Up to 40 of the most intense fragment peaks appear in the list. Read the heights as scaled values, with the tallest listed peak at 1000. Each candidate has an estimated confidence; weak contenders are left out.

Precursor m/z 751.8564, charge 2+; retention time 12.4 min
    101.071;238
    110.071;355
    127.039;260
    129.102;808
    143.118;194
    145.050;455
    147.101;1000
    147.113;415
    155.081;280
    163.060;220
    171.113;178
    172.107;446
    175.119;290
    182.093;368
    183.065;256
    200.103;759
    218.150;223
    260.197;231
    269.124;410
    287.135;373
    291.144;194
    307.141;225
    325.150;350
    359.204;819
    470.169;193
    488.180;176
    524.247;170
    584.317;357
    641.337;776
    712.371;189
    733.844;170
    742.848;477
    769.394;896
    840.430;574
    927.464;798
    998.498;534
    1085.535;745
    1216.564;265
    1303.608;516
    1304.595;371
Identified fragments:
175.119: y1 +R
359.204: y3 +PS
584.317: y6 +PGA
641.337: y7 +G
712.371: y8 +A
769.394: y9 +G
840.430: y10 +A
927.464: y11 +S
998.498: y12 +A
1085.535: y13 +S
1216.564: y14 +M
1303.608: y15 +S
200.103: b2 +QA
287.135: b3 +S
182.093: b2-H2O
269.124: b3-H2O
488.180: b5-NH3
101.071: a1
172.107: a2
742.848: parent-H2O++
155.081: internal GP
Matches: {"QASMSASAGAGPGAPSR": 0.99}
Error: +2.6 ppm
Intensity explained: 62%
Species: Chlamydomonas reinhardtii
Precursor neutral mass: 1501.698 Da

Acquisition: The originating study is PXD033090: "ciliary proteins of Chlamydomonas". Sampled organism(s): Chlamydomonas reinhardtii. Conditions of this sample: strain: 21gr (CC-1690, mt+); genotype: wild type; material: cilia. Protein digestion was performed with trypsin. Which instrument and fragmentation? Q Exactive HF and HCD.